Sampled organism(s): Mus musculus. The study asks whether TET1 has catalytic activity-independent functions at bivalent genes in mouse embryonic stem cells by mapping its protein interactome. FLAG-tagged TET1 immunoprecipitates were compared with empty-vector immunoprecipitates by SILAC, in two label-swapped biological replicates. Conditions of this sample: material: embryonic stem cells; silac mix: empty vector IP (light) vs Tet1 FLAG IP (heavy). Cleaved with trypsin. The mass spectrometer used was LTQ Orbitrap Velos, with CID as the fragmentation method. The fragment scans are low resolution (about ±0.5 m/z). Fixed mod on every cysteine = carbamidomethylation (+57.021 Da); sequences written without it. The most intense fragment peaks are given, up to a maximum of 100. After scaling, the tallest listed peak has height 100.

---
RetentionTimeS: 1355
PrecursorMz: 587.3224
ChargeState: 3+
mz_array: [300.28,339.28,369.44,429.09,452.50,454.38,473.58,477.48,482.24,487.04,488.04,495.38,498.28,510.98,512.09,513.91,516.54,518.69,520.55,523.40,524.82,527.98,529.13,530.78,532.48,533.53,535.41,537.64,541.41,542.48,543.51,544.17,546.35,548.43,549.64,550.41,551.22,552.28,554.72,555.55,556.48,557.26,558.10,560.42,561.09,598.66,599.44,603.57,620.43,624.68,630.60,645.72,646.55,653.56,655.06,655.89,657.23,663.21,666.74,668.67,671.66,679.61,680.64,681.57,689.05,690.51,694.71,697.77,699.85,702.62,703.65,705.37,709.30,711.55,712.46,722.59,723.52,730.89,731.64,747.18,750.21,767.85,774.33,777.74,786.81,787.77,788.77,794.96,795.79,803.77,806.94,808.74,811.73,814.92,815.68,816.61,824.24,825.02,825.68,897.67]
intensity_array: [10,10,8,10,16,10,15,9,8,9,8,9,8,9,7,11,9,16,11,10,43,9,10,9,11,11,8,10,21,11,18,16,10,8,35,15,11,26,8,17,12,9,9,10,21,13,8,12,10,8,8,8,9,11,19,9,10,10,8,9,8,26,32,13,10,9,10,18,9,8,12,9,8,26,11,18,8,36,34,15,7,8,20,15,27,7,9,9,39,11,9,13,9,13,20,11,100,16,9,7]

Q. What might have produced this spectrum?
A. LGETYK[+8.0142]DHENIIIAK[+8.0142]
Reliability: 0.99

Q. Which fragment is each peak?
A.
* 300.28 = b3
* 339.28 = y3
* 452.50 = y4
* 473.58 = y8^2+
* 541.41 = b9^2+
* 655.06 = b11^2+
* 679.61 = y6
* 680.64 = y11^2+
* 711.55 = b12^2+
* 730.89 = y12^2+
* 795.79 = y13^2+
* 803.77 = b14^2+
* 808.74 = y7
* 824.24 = y14^2+

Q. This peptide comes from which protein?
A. Protein disulfide-isomerase (P4hb, P09103), residues 412 to 426.

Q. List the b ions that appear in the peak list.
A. b3, b9, b11, b12 and b14.